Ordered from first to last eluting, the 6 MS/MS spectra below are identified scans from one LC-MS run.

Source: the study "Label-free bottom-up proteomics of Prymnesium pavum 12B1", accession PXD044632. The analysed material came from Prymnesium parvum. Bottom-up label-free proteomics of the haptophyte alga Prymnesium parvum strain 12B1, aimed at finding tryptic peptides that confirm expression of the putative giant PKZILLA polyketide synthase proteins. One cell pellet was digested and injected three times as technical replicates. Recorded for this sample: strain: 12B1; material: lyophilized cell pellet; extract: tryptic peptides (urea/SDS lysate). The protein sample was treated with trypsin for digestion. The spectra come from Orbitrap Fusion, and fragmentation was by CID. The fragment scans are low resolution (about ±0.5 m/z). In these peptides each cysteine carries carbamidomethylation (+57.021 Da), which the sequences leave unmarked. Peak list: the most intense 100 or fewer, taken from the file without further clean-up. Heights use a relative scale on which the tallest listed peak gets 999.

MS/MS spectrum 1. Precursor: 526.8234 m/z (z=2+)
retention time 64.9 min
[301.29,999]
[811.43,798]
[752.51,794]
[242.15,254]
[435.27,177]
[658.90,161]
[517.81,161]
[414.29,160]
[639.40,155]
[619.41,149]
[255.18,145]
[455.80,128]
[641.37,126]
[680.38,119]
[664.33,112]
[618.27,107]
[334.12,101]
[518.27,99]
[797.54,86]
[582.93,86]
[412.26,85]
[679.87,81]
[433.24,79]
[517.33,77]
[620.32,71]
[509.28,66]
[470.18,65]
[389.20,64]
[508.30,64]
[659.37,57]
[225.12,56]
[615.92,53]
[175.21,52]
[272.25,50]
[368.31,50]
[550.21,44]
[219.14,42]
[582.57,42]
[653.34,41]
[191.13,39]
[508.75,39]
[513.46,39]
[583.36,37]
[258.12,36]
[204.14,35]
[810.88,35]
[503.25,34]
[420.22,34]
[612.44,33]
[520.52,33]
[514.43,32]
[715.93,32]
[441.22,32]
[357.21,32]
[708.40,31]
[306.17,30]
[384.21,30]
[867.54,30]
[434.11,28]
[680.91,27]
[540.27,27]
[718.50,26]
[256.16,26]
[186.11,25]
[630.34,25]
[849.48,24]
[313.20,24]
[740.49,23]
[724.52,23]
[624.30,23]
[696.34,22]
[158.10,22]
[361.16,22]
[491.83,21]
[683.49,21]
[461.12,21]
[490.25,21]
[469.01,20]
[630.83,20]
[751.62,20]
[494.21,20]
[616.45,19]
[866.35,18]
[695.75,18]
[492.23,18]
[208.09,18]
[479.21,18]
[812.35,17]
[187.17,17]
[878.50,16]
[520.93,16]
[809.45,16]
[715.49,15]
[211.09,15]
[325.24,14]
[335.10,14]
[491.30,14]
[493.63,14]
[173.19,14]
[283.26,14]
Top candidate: AALGVQVIPGK, secure
Calculated mass: 1051.6390 Da
Neutral mass: 1051.632 Da
Residues the ladder does not order: G10-K11
Ion assignments: 186.11 y2-H2O, 204.14 y2, 301.29 y3, 313.20 b4, 412.26 b5, 414.29 y4, 455.80 y9++, 517.81 precursor-H2O++, 540.27 b6, 639.40 b7, 641.37 y6, 724.52 a8, 740.49 y7, 752.51 b8, 797.54 y8, 849.48 b9

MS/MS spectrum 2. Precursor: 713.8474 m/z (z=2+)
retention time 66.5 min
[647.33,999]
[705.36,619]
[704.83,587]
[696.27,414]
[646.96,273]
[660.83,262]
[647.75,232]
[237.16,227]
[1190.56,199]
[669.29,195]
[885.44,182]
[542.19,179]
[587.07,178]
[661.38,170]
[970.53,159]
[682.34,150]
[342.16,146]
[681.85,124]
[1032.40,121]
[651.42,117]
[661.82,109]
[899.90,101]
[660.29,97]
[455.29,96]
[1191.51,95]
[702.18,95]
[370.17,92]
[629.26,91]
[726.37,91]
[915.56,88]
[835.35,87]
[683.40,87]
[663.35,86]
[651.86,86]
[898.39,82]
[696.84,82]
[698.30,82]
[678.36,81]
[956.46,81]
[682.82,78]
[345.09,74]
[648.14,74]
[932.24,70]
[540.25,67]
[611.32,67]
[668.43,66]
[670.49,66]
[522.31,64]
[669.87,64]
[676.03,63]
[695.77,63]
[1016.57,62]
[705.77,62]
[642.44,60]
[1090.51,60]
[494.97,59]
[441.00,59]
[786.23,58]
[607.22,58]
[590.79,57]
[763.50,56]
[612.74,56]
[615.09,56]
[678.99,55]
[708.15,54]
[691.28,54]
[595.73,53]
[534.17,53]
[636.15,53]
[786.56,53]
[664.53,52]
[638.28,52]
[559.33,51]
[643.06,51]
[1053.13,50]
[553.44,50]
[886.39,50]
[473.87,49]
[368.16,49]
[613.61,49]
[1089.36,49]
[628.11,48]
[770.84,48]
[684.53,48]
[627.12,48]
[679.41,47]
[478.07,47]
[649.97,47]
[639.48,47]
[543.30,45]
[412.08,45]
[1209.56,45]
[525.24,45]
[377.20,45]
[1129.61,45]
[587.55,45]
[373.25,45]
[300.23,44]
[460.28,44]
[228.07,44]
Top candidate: KPNGQTSTAFGTFA, secure
Calculated mass: 1425.6888 Da
Neutral mass: 1425.680 Da
Residues the ladder does not order: K1-Q5, T6-A9, G11-T12, F13-A14
Ion assignments: 237.16 y2, 377.20 y4-H2O, 525.24 b5, 542.19 y5, 543.30 y5 13C, 696.27 b7-NH3 or y7-H2O, 704.83 precursor-H2O++, 885.44 b9, 886.39 b9 13C, 1032.40 b10, 1190.56 b12, 1191.51 b12 13C

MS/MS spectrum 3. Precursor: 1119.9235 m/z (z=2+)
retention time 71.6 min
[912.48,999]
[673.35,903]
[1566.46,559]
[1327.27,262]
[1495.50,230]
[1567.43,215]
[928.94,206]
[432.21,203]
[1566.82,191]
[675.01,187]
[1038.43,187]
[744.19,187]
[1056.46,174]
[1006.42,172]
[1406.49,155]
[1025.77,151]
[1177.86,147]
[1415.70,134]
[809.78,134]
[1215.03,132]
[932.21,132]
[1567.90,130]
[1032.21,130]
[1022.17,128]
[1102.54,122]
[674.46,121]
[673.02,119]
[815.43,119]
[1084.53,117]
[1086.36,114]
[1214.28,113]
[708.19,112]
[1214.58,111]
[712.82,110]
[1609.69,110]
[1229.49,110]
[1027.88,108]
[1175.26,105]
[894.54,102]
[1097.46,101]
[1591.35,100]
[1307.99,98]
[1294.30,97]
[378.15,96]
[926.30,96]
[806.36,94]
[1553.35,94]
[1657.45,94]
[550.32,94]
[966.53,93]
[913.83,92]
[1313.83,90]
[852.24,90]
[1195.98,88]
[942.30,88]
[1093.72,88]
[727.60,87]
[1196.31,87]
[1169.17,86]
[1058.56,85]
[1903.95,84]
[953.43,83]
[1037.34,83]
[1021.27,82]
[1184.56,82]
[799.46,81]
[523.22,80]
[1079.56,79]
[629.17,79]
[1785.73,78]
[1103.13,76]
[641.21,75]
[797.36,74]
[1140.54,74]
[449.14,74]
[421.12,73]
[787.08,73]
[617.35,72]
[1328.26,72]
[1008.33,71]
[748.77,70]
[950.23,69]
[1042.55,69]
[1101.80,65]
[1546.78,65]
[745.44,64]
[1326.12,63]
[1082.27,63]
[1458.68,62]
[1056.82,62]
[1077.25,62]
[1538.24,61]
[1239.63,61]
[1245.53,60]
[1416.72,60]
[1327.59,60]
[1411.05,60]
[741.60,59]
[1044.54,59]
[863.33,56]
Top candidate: CGCADEMCDDLPAAPGETNR, secure
Calculated mass: 2237.8446 Da
Neutral mass: 2237.832 Da
Residues the ladder does not order: C1-C3, D5-E6, C8-D9, P15-R20
Ion assignments: 378.15 b3, 421.12 a4, 449.14 b4, 673.35 y6, 674.46 y6 13C, 744.19 y7, 797.36 y8-H2O, 806.36 b7-H2O, 815.43 y8, 894.54 y9-H2O, 912.48 y9, 1025.77 y10, 1082.27 b9-NH3, 1140.54 y11, 1196.31 b10-H2O, 1214.28 b10, 1327.27 b11, 1406.49 b12-H2O, 1415.70 y13, 1416.72 y13 13C, 1495.50 b13, 1546.78 y14, 1566.46 b14

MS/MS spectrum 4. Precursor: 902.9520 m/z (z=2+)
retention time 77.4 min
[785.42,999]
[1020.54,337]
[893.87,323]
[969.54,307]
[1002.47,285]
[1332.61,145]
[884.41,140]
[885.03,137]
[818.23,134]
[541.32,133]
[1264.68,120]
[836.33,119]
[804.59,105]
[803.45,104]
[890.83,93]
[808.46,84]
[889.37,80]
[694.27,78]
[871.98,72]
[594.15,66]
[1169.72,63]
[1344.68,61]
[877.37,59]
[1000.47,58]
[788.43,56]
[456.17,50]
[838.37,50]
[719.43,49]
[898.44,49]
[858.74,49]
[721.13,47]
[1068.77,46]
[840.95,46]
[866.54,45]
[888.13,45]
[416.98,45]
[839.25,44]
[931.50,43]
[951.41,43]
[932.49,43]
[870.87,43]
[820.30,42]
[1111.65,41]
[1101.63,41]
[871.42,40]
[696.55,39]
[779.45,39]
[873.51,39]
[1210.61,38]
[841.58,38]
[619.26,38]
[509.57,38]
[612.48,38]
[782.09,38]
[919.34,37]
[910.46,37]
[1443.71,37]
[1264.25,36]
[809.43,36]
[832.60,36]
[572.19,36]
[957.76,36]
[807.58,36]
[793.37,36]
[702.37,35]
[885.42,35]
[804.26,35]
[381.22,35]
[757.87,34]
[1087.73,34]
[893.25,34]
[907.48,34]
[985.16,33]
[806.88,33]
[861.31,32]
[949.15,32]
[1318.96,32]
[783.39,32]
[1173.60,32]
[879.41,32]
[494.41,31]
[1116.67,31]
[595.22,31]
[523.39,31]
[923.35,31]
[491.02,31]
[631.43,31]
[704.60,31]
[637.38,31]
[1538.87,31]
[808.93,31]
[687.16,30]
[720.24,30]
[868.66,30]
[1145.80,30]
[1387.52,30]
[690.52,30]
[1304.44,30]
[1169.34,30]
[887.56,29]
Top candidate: AQGSEYTVALPAGVEGGAK, probable
Calculated mass: 1803.9003 Da
Neutral mass: 1803.889 Da
Residues the ladder does not order: A1-Q2, G3-E5, T7-V8, P11-V14, E15-K19
Ion assignments: 456.17 b5-NH3, 619.26 b6-NH3, 785.42 y9, 803.45 y17++, 808.46 a8, 818.23 b8-H2O, 836.33 b8, 879.41 a9, 889.37 b9-H2O, 893.87 precursor-H2O++, 898.44 y10, 907.48 b9, 969.54 y11, 1002.47 b10-H2O, 1020.54 b10, 1169.72 y13, 1332.61 y14, 1344.68 b14, 1443.71 y15-H2O

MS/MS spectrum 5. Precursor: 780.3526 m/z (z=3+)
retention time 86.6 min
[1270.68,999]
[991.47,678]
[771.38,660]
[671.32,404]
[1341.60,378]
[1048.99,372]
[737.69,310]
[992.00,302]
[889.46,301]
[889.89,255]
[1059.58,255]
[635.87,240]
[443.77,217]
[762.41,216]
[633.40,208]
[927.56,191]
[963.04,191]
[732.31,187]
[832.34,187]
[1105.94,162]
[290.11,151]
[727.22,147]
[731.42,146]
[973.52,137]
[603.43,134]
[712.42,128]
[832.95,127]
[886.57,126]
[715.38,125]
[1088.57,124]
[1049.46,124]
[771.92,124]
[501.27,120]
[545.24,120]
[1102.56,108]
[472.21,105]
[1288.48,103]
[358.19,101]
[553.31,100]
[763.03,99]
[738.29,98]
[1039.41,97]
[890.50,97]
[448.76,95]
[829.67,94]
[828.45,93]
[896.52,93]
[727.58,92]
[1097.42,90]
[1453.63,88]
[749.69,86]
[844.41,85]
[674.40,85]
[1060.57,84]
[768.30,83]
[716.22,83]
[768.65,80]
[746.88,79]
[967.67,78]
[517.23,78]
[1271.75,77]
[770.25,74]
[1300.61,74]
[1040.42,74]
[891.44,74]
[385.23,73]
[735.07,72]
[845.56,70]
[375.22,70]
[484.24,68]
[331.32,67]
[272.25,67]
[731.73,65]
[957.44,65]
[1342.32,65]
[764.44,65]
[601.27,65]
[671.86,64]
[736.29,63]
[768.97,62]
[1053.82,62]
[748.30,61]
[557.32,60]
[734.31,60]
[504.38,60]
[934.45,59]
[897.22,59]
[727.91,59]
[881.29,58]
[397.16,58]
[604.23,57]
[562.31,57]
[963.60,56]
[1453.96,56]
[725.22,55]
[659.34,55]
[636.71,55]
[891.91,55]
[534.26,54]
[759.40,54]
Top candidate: GANDGFNDFEASFAPSPPQDKK, secure
Calculated mass: 2338.0502 Da
Neutral mass: 2338.036 Da
Residues the ladder does not order: G1-A2, D8-A11, S12-F13, P15-S16, P17-K22
Ion assignments: 358.19 b4, 397.16 b5-H2O, 448.76 y8++, 484.24 y9++, 501.27 y4-NH3, 545.24 b6-NH3, 562.31 b6, 601.27 y11++, 712.42 y6, 737.69 y20+++, 832.34 y15++, 889.46 y16++, 896.52 y8, 963.04 y17++, 967.67 y9, 991.47 y18++, 1039.41 a10, 1048.99 y19++, 1105.94 y20++

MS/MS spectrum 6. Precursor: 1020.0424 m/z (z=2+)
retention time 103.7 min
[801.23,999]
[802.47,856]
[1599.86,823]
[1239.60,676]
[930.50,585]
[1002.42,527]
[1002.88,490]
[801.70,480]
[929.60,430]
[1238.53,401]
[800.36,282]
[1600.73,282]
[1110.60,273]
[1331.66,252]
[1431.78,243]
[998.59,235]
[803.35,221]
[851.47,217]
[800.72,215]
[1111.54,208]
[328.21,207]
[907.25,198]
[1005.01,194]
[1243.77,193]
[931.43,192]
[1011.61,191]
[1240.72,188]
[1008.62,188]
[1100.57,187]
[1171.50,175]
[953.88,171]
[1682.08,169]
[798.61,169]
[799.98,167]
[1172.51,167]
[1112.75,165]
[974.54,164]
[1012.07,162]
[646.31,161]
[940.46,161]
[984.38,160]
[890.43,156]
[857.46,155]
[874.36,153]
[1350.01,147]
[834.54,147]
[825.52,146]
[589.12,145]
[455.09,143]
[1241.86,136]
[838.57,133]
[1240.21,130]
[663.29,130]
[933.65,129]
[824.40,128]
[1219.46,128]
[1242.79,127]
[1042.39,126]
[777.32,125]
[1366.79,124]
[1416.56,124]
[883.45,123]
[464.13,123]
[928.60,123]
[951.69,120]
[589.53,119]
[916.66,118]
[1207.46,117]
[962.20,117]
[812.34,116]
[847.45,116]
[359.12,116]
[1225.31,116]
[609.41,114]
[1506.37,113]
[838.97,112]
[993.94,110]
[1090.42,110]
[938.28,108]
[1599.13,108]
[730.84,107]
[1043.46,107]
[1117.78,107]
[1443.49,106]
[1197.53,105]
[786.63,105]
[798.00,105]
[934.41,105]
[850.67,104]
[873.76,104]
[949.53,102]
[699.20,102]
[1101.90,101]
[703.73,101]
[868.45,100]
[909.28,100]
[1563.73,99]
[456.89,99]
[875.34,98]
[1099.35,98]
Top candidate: EVVLPASTAELQPDMVALR, secure
Calculated mass: 2038.0769 Da
Neutral mass: 2038.070 Da
Residues the ladder does not order: E1-V3, P5-A6, S7-A9, P13-D14, M15-V16, A17-R19
Ion assignments: 328.21 b3, 359.12 y3, 589.53 y5, 609.41 b6, 799.98 y15++, 801.23 y7, 868.45 b9, 929.60 y8, 1042.39 y9, 1110.60 b11, 1111.54 b11 13C, 1171.50 y10, 1238.53 b12, 1563.73 b15-H2O